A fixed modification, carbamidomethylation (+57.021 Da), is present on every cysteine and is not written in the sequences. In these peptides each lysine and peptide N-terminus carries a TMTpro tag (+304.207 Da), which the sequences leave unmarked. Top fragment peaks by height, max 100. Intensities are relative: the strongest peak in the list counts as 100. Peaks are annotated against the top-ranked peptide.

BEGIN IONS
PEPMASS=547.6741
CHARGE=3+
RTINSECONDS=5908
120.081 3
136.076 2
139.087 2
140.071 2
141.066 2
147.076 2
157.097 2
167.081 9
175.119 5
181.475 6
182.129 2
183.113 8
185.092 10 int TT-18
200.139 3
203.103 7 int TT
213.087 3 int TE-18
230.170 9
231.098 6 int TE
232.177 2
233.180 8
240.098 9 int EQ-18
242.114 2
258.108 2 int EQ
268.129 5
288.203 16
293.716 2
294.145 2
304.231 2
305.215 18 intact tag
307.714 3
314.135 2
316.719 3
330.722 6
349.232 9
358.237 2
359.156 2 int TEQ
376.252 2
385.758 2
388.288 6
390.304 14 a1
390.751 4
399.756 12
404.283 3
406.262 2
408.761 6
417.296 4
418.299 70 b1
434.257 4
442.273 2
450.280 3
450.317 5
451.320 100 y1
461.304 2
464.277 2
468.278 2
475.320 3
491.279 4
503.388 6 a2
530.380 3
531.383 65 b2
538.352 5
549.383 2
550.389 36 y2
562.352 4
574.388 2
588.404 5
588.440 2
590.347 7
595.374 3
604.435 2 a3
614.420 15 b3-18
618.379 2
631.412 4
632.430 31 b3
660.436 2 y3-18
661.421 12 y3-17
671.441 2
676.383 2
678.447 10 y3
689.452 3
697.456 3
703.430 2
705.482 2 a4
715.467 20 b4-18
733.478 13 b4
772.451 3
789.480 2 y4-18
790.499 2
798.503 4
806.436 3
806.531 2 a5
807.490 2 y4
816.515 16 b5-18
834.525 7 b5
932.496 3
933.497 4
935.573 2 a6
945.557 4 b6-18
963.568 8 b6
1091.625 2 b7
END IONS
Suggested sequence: LITTTEQVK [confident]
Modifications: only the fixed ones | Theoretical neutral mass: 1640.0006 Da | Precursor mass error: -0.1 ppm | Share of listed intensity explained: 66% | Source protein: Isoform 2 of Transforming acidic coiled-coil-containing protein 1 (TACC1, O75410-2) | Organism: Homo sapiens | Order not shown by the fragments: none

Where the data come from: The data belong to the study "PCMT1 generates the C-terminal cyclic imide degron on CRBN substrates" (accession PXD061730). The study's record names Homo sapiens and Mus musculus. Sample conditions: run type: fraction series; material: hippocampus; tmt channels: wild type and Crbn knockout mice (4 each); fraction: 14. Digestion of the proteins employed trypsin. Mass spectrometer Orbitrap Eclipse, fragmentation HCD.